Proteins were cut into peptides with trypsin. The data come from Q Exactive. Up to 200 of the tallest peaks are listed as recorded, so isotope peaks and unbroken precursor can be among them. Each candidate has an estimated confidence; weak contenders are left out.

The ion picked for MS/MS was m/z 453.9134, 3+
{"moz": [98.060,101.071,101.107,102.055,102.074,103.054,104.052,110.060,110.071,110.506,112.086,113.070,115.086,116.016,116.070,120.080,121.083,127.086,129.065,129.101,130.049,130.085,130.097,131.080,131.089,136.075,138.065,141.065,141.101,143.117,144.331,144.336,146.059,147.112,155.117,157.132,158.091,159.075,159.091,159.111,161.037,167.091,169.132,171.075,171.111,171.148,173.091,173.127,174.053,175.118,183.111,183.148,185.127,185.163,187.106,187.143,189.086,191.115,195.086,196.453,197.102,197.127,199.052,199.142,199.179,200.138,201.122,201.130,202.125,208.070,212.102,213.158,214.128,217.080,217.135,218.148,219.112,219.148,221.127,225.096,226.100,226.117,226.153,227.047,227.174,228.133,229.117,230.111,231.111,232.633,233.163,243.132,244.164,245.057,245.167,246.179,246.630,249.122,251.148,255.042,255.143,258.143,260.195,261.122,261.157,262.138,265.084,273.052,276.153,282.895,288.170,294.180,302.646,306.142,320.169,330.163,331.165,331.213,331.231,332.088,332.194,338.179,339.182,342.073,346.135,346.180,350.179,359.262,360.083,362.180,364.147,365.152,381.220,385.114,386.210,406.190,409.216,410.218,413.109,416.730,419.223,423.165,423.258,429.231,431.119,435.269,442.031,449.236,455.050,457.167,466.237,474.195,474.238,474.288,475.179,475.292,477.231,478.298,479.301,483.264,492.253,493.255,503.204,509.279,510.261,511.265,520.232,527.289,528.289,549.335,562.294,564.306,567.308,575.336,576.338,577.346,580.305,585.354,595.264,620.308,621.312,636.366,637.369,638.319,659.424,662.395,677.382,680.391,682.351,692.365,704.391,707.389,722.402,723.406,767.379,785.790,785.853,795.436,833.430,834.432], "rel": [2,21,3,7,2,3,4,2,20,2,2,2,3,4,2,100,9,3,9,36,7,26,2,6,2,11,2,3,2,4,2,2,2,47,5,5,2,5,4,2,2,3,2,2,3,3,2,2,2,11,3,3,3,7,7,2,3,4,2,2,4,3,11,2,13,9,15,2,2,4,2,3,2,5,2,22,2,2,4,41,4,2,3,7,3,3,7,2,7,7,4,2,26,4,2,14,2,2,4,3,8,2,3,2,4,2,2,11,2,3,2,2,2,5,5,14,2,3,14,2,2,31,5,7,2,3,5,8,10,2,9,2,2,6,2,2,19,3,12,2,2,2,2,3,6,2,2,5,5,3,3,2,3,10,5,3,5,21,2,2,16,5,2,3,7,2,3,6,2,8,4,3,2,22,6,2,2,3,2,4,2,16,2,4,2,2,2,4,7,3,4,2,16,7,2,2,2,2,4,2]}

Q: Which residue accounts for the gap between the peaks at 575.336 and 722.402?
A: The residue matching the gap of 147.066 is phenylalanine (F), residue mass 147.068.

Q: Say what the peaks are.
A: 120.080 imm F; 147.112 y1; 225.096 b2; 129.101 y1-H2O; 338.179 b3; 130.085 y1-NH3; 575.336 y5; 101.071 imm Q; 110.071 imm H; 409.216 b4; 492.253 b5-H2O; 722.402 y6; 201.122 int. DL-CO; 330.163 int. TDL; 246.179 y2; 474.288 y4; 121.083 imm F iso1; 364.147 int. FTD; 359.262 y3; 185.163 int. LV-CO; 229.117 int. DL; 231.111 int. FT-H2O; 510.261 b5; 723.406 y6 iso1; 576.338 y5 iso1; 217.080 int. TD; 320.169 b3-H2O; 477.231 int. FTDL; 493.255 b5-H2O iso1; 157.132 int. LA-CO; 339.182 b3 iso1; 197.102 a2; 620.308 b6-H2O; 638.319 b6; 833.430 y7-NH3; 221.127 int. FT-CO; 251.148 int. HL; 226.100 b2 iso1; 704.391 y6-H2O; 475.292 y4 iso1; 429.231 int. TDLV; 185.127 int. LA; 410.218 b4 iso1; 189.086 int. TD-CO; 101.107 imm K; 213.158 int. LV; 246.630 b5-H2O++; 131.089 y1-NH3 iso1; 346.135 int. FTD-H2O; 511.265 b5 iso1; 381.220 a4; 365.152 int. FTD iso1; 202.125 int. DL-CO iso1; 173.091 int. AT; 331.165 int. TDL iso1; 230.111 int. TQ; 834.432 y7-NH3 iso1; 212.102 int. TQ-H2O; 621.312 b6-H2O iso1; 249.122 int. FT; 102.074 imm Q iso1; 767.379 b7-H2O; 288.170 y5++; 577.346 y5 iso2; 416.730 y7-H2O++

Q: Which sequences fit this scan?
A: {"SHLATQFTDLVK": 0.99}

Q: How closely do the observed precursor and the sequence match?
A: Compared with the calculated m/z (453.9137), the error amounts to -0.8 ppm.